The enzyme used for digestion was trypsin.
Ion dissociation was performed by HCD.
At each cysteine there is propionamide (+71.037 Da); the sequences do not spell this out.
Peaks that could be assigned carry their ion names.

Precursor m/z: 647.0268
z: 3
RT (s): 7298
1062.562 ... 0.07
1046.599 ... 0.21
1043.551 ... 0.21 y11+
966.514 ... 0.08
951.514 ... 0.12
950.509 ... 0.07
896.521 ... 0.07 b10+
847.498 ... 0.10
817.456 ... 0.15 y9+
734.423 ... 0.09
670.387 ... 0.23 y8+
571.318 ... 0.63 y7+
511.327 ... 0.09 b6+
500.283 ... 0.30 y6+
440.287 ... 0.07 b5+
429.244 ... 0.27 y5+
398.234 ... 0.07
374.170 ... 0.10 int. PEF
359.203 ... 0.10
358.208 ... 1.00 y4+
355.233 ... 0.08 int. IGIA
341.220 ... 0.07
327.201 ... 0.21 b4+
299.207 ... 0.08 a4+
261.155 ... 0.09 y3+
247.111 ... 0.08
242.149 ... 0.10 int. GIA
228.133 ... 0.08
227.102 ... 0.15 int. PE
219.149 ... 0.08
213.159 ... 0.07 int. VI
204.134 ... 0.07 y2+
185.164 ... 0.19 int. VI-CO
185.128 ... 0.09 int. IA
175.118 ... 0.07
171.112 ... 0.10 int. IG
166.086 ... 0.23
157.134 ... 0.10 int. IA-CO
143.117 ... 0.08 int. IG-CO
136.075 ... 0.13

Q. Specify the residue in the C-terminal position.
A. Lysine [K].

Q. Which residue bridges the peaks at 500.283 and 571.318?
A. Observed 71.035, residue mass 71.037, matched to alanine (A).

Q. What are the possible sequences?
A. GVIGIALANSPEFVAAAPGGK, near certain

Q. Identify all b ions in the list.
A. b4, b5, b6 and b10.